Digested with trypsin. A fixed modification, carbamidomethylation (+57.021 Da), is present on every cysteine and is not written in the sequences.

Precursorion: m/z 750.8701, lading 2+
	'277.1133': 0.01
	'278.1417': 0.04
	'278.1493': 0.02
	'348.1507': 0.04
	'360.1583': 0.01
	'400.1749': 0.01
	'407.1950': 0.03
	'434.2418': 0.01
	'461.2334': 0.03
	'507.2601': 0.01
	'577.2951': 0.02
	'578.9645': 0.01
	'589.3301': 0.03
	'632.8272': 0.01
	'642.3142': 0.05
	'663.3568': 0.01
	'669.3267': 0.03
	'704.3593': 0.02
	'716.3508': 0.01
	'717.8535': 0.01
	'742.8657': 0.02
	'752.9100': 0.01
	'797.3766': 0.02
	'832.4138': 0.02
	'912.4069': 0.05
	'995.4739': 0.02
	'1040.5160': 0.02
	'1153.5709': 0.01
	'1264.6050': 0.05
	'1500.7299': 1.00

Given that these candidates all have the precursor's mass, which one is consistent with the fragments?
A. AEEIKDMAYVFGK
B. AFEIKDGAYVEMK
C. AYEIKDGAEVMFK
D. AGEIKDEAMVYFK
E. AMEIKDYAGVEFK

B, sequence AFEIKDGAYVEMK. Matched fragment ions of the b and y series: 0 for A, 14 for B, 0 for C, 0 for D and 0 for E.

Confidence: 99%
Fragment ions:
278.1493 → y2
407.1950 → y3
669.3267 → y5
797.3766 → y7
912.4069 → y8
1040.5160 → y9
1153.5709 → y10
577.2951 → y10²⁺
348.1507 → b3
461.2334 → b4
589.3301 → b5
704.3593 → b6
832.4138 → b8
995.4739 → b9
1264.6050 → y11-H2O
632.8272 → y11-H2O²⁺
1500.7299 → p
360.1583 → int VEM